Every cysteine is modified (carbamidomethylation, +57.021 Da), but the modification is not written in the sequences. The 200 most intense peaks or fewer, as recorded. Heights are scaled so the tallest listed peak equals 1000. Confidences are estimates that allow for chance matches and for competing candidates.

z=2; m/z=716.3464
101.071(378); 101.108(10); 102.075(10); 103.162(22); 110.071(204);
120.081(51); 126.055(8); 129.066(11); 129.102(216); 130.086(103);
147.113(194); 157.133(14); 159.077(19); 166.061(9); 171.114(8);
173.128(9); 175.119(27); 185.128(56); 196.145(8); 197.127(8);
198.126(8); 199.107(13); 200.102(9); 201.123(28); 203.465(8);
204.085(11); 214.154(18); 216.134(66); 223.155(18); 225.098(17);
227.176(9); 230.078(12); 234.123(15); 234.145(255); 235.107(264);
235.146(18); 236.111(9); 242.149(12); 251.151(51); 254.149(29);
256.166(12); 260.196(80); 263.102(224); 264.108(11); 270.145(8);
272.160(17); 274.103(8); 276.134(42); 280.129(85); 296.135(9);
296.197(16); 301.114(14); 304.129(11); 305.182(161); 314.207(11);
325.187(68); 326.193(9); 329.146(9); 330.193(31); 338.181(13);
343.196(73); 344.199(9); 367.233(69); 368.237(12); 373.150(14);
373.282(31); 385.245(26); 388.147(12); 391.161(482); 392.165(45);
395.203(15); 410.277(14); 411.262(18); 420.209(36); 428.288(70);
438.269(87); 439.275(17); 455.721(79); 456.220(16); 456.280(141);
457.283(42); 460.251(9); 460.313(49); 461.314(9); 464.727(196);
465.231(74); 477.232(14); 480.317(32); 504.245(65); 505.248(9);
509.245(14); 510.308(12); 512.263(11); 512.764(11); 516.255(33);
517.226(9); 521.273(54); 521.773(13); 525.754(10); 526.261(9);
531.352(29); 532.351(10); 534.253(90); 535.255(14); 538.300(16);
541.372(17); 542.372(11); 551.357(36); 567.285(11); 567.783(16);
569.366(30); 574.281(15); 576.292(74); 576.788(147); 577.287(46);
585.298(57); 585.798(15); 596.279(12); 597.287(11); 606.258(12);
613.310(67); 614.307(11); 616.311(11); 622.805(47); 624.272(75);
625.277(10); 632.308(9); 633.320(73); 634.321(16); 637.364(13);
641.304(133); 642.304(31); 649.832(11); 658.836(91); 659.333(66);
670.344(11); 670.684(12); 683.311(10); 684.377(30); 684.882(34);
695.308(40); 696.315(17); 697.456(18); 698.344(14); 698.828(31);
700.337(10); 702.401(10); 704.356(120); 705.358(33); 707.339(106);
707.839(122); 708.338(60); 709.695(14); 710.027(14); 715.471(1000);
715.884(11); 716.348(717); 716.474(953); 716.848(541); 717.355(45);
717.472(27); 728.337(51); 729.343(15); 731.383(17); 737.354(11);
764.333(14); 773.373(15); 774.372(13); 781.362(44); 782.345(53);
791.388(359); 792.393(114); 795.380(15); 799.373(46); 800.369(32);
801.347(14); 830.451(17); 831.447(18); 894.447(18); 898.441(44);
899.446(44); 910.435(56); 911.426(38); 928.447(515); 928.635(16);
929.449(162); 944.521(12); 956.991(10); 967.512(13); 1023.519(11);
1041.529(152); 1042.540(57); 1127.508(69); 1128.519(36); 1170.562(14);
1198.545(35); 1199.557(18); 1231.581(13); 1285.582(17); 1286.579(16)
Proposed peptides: {"DFQIHSAVNDASK": "99%"}
Molecular formula: C61H94N18O22
Precursor error: -0.5 ppm
Intensity explained: 66%
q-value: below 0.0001
Protein match: Voltage-dependent anion-selective channel protein 2 (NEMVEDRAFT_v1g194326, A7SWS9)
Precursor neutral mass: 1430.678 Da
Marked peaks: 716.348 = prec^2+, 716.848 = prec^2+ isotope, 928.447 = y9, 391.161 = b3, 101.071 = Q immonium, 791.388 = y8, 235.107 = a2, 234.145 = y2, 263.102 = b2, 129.102 = y1-H2O, 110.071 = H immonium, 464.727 = y9^2+, 147.113 = y1, 929.449 = y9 isotope, 305.182 = y3, 1041.529 = y10, 576.788 = y11-NH3^2+, 641.304 = b5, 707.839 = prec-NH3^2+, 704.356 = y7, 792.393 = y8 isotope, 707.339 = prec-H2O^2+, 130.086 = y1-NH3, 658.836 = y12^2+, 534.253 = y5, 455.721 = y9-H2O^2+, 624.272 = b5-NH3, 576.292 = y11-H2O^2+, 465.231 = y9^2+ isotope, 633.320 = y6, 1127.508 = b10, 613.310 = a5, 216.134 = y2-H2O, 659.333 = y12^2+ isotope, 504.245 = b4, 708.338 = prec-NH3^2+ isotope, 1042.540 = y10 isotope, 585.298 = y11^2+, 910.435 = y9-H2O, 521.273 = y10^2+, 782.345 = b7-NH3, 120.081 = F immonium, 728.337 = b6, 251.151 = IH internal, 799.373 = b7, 577.287 = y11-NH3^2+ isotope, 392.165 = b3 isotope, 717.355 = prec^2+ 2nd isotope, 781.362 = b7-H2O, 899.446 = b8 isotope, 898.441 = b8, 276.134 = FQ internal, 911.426 = y9-NH3, 420.209 = y4, 1128.519 = b10 isotope, 1198.545 = b11, 705.358 = y7 isotope, 642.304 = b5 isotope, 159.077 = SA internal, 214.154 = QI-CO internal, 223.155 = IH-CO internal, 1199.557 = b11 isotope, 235.146 = y2 isotope, 225.098 = HS internal, 1285.582 = b12, 1286.579 = b12 isotope, 456.220 = y9-H2O^2+ isotope, 634.321 = y6 isotope, 729.343 = b6 isotope, 395.203 = HSAV internal, 773.373 = y8-H2O, 585.798 = y11^2+ isotope, 535.255 = y5 isotope, 301.114 = NDA internal, 373.150 = b3-H2O, 338.181 = IHS internal, 521.773 = y10^2+ isotope, 774.372 = y8-H2O isotope, 388.147 = NDAS internal, 242.149 = QI internal, 230.078 = ND internal, 264.108 = b2 isotope, 1023.519 = y10-H2O, 649.832 = y12-H2O^2+, 512.764 = y10-H2O^2+ isotope, 512.263 = y10-H2O^2+, 101.108 = K immonium, 625.277 = b5-NH3 isotope, 700.337 = a6, 102.075 = Q immonium isotope, 296.135 = HSA internal, 329.146 = VND internal, 505.248 = b4 isotope, 236.111 = a2 isotope, 517.226 = y5-NH3, 171.114 = AV internal, 274.103 = DAS internal

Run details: Species of origin: Nematostella vectensis. Digested with trypsin. The instrument was Q Exactive, and the fragmentation method was HCD.